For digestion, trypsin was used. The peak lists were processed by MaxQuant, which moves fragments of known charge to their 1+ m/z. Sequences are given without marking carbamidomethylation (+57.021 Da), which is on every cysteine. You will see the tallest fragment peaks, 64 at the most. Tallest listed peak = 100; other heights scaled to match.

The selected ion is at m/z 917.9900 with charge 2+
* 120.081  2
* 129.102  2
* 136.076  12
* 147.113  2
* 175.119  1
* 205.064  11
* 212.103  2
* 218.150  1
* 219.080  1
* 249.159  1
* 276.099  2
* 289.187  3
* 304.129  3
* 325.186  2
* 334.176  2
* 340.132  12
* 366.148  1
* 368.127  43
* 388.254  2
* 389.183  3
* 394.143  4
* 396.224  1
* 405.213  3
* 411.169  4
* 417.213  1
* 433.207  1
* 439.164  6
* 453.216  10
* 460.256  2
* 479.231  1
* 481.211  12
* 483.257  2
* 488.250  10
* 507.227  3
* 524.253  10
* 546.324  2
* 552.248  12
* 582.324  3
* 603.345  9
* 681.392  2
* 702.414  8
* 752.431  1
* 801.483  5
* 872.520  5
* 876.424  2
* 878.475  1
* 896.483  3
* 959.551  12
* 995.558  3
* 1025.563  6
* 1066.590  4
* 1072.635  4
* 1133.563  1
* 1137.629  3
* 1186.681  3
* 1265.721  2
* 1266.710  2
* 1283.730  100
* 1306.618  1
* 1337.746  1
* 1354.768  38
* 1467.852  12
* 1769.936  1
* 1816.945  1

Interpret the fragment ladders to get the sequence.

Precursor m/z 917.9900 at 2+ works out to 1833.965 Da neutral mass.

Reading from the C-terminal end, the y series starts at water plus a proton (19.018):
y1 147.113: +128.095 = K
y2 218.150: +71.037 = A
y3 289.187: +71.037 = A
y4 388.254: +99.067 = V
y6 546.324: +158.070 = possibly A + S, or G + T
y7 603.345: +57.021 = G
y8 702.414: +99.069 = V
y9 801.483: +99.069 = V
y10 872.520: +71.037 = A
y11 959.551: +87.031 = S
y12 1072.635: +113.084 = L/I
y13 1186.681: +114.046 = N
y14 1283.730: +97.049 = P
y15 1354.768: +71.038 = A
y16 1467.852: +113.084 = L/I
From: last y ion; to: whole peptide (MH+); difference: 367.12 = a gap of unknown composition

b fragments, read from the N-terminus, starting with one proton (1.007):
b2 205.064: +204.057 = possibly G + M(+15.99)
b3 368.127: +163.063 = Y
b4 481.211: +113.084 = L/I
b5 552.248: +71.037 = A
b? 876.424: +324.176 = a gap of unknown composition
b? 1133.563: +257.139 = possibly E + K, or R + T

Putting the steps together: <204.057>YLAPNLSAVVG<158.070>VAAK. This is not a full sequence. Mass does not tell L from I, so L stands for either.

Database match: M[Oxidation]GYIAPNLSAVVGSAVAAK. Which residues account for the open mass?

204.057 = M[Oxidation]G (calculated 204.057)
158.070 = SA (calculated 158.069)
Whole peptide: calculated 1833.966 Da, measured 1833.965.

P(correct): 99%
Annotation:
* 1283.73 = y14+
* 368.13 = b3+
* 1354.77 = y15+
* 1467.85 = y16+
* 340.13 = a3+
* 959.55 = y11+
* 136.08 = immonium Y
* 552.25 = b5+
* 481.21 = b4+
* 205.06 = b2+
* 453.22 = a4+
* 488.25 = b5-CH4SO+
* 524.25 = a5+
* 603.35 = y7+
* 702.41 = y8+
* 872.52 = y10+
* 801.48 = y9+
* 1072.64 = y12+
* 582.32 = internal PNLSAV
* 1186.68 = y13+
* 405.21 = internal GYIA
* 304.13 = b3-CH4SO+
* 289.19 = y3+
* 1266.71 = y14-NH3+
* 325.19 = internal PNL
* 212.10 = internal PN
* 129.10 = y1-H2O+
* 147.11 = y1+
* 334.18 = internal GYI
* 546.32 = y6+
* 483.26 = internal PNLSA
* 388.25 = y4+
* 876.42 = b8+
* 1265.72 = y14-H2O+
* 417.21 = b4-CH4SO+
* 218.15 = y2+
* 1133.56 = b11+
* 1337.75 = y15-NH3+
* 396.22 = internal IAPN